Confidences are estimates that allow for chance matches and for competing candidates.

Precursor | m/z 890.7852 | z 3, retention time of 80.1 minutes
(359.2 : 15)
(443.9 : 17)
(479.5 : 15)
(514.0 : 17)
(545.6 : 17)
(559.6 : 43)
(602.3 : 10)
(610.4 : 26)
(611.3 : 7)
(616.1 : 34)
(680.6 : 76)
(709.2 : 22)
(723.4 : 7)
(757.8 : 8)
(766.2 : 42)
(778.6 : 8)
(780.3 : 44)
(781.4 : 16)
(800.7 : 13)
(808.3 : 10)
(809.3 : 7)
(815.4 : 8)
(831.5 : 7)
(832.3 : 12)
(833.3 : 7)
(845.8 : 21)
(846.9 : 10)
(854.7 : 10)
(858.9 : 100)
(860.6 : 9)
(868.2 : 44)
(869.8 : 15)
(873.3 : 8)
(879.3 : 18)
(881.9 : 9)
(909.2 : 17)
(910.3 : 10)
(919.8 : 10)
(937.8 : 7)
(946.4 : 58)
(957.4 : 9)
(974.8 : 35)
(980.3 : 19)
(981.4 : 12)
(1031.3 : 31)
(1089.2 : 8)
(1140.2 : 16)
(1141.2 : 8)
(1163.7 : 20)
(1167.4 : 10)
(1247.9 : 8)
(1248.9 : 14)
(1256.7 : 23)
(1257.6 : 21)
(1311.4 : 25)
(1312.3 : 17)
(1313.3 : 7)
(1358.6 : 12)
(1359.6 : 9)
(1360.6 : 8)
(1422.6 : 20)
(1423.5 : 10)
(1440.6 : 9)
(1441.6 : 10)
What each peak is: y5 (610.4); y6 +L (723.4); y7 +G (780.3); y8 +E (909.2); y9 +A (980.3); y10 +C(+57.02) (1140.2); y12 +GN (1311.4); y13 +E (1440.6); y19++ (1163.7); b3 +(+229.16)-DK(+229.16)L (815.4); b4++ +A (443.9); b5 +A (957.4); b6++ +C(+57.02) (559.6); b7++ +L (616.1); b8++ +E (680.6); b10++ +GN (766.2); b11++ +C(+57.02) (845.8); b13++ +AE (946.4); b14++ +G (974.8); b15++ +L (1031.3); b18++ +GTN (1167.4); b19++ +Y (1248.9); y5 isotope (611.3); y7 isotope (781.4); y8 isotope (910.3); y9 isotope (981.4); y10 isotope (1141.2); y12 isotope (1312.3); y13 isotope (1441.6)
Assignment: (+229.16)-DK(+229.16)LAAC(+57.02)LEGNC(+57.02)AEGLGTNYR - 0.99
Mods: a TMT 6/10/11-plex tag on the N-terminus, a TMT 6/10/11-plex tag on K2, carbamidomethylation on C6 and carbamidomethylation on C11
Calculated mass: 2669.3307 Da
Matched intensity: 55%
Observed mass: 2669.334 Da
Residues whose order the peaks leave open: K2-L3, G9-N10, G16-N18

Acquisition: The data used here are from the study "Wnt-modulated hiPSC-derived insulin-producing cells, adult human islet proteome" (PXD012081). Material from Homo sapiens was analysed. Sample conditions: run type: fraction series; material: hiPSC-derived pancreatic endocrine cells and adult pancreatic islets (mixed in TMT pool); extract: basic pH reversed-phase peptide fraction. Digestion protease: trypsin. Tandem mass spectra were obtained on Orbitrap Fusion by means of CID fragmentation. Fragments were measured at unit resolution, so match them within 0.5 m/z.